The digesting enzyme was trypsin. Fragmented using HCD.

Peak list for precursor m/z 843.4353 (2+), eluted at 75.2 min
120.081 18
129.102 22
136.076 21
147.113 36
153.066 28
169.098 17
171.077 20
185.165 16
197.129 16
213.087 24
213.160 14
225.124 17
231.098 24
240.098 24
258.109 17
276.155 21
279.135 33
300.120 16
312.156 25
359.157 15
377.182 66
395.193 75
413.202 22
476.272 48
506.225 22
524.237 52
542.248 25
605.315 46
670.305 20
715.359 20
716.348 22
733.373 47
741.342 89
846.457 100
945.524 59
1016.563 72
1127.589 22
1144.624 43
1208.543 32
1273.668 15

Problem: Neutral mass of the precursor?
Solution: 1684.856 Da, found by subtracting 1.00728 from the m/z and multiplying the difference by 2.

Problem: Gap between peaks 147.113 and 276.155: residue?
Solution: The residue matching the gap of 129.042 is glutamate (E), residue mass 129.043.

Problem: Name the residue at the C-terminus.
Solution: It is lysine (K).

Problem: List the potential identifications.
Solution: (pyro)-QLSTEQAVLQESLEK (99%)

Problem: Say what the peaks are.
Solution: 129.102 (y1-18) | 147.113 (y1) | 185.165 (int. VL-28) | 197.129 (a2) | 213.087 (int. TE-18) | 213.160 (int. VL) | 225.124 (b2) | 231.098 (int. TE) | 240.098 (int. EQ-18) | 258.109 (int. EQ) | 276.155 (y2) | 312.156 (b3) | 359.157 (int. TEQ) | 395.193 (b4-18) | 413.202 (b4) | 476.272 (y4) | 524.237 (b5-18) | 542.248 (b5) | 605.315 (y5) | 670.305 (b6) | 715.359 (y6-18) | 716.348 (y6-17) | 733.373 (y6) | 741.342 (b7) | 846.457 (y7) | 945.524 (y8) | 1016.563 (y9) | 1127.589 (y10-17) | 1144.624 (y10) | 1273.668 (y11)

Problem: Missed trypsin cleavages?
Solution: No missed sites.

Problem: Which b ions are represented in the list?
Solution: b2, b3, b4, b5, b6 and b7.

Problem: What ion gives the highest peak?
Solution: The signal at m/z 846.457 corresponds to y7, namely the last 7 residues (LQESLEK), charge 1+.